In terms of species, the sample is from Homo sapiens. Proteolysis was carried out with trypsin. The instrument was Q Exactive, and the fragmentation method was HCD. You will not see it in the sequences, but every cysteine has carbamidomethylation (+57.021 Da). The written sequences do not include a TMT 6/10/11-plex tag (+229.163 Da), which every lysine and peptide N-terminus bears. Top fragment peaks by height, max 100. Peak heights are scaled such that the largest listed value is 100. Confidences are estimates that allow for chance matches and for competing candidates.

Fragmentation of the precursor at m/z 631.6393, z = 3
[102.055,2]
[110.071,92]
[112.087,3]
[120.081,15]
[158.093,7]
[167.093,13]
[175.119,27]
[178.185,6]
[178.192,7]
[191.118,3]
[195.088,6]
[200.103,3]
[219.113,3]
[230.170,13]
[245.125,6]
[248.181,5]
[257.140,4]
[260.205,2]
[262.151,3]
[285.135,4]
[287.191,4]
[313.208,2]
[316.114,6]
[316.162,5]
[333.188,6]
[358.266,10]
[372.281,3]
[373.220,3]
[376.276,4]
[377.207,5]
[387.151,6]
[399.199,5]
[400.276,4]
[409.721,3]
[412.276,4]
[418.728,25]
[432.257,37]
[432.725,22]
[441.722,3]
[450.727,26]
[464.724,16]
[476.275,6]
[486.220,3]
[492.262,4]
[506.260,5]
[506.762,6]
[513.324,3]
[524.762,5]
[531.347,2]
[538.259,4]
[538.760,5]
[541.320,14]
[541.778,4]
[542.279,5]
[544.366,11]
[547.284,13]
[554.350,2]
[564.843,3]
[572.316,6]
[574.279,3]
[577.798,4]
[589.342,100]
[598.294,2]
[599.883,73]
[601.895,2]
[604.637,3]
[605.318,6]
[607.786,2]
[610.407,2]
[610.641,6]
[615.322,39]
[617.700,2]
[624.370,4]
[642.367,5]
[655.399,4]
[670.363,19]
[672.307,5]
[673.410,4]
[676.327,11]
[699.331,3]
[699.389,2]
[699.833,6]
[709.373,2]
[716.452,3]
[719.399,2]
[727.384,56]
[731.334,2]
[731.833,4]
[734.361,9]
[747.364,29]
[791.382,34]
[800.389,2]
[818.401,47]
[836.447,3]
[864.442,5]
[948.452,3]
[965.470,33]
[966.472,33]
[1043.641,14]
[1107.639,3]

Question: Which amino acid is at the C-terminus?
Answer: Arginine, symbol R.

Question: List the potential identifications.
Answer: M(ox)VEEGHFAAEDVASR - high

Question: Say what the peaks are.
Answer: 102.055: imm. E | 110.071: imm. H | 112.087: imm. R-17 | 120.081: imm. F | 158.093: y1-17 | 175.119: y1 | 230.170: tag ion | 245.125: y2-17 | 262.151: y2 | 316.114: int(EEG) | 316.162: y3-17 | 333.188: y3 | 377.207: b1 | 387.151: int(AAED) | 412.276: b2-64 | 432.257: y4 | 464.724: b6^2 | 476.275: b2 | 538.259: b7^2 | 538.760: b7^2+i | 541.320: b3-64 | 547.284: y5 | 605.318: b3 | 670.363: b4-64 | 676.327: y6 | 727.384: b5-64 | 731.334: b11^2 | 731.833: b11^2+i | 734.361: b4 | 747.364: y7 | 791.382: b5 | 800.389: y8-18 | 818.401: y8 | 864.442: b6-64 | 948.452: y9-17 | 965.470: y9 | 966.472: y9+i

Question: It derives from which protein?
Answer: Spectrin alpha chain, erythrocytic 1 (SPTA1, P02549), residues 859 to 873.

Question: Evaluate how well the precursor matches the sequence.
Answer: Using the theoretical m/z of 631.6385, one obtains an error of +1.2 ppm.